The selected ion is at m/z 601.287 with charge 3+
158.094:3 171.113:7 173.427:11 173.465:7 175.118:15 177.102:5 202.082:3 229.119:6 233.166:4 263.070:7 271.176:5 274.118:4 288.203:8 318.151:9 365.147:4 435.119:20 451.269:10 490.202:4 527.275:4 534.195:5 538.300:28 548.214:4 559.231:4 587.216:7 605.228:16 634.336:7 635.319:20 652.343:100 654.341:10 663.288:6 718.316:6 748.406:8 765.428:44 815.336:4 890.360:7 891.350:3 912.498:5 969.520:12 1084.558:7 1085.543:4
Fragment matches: y1-NH3 158.094 | b2 171.113 | y1 175.118 | internal NS 202.082 | internal DI 229.119 | internal M(+15.99)D 263.070 | y2-NH3 271.176 | y2 288.203 | b3 318.151 | internal NSY 365.147 | internal M(+15.99)DGD 435.119 | y3 451.269 | b5 490.202 | y4 538.300 | b6-H2O 587.216 | b6 605.228 | y5-H2O 634.336 | y5-NH3 635.319 | y5 652.343 | b7 718.316 | y6-NH3 748.406 | y6 765.428 | b8-H2O 815.336 | b9 890.360 | y7 912.498 | y8 969.520 | y9 1084.558
Proposed peptide: AVM(+15.99)DGDIDGFINSYLR [secure, 99%]
Theoretical neutral mass: 1800.8353 Da
Matched intensity: 84%
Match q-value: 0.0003
Organism: Fusobacterium nucleatum
Stretches of unproven order: A1-V2, D4-G5

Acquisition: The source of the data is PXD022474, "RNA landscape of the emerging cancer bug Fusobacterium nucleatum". The biological material was derived from Fusobacterium nucleatum subsp. nucleatum ATCC 23726. Experimental condition: strain: ATCC 23726. The peptides come from proteins digested with trypsin. Tandem mass spectra were obtained on Orbitrap Fusion by means of HCD fragmentation.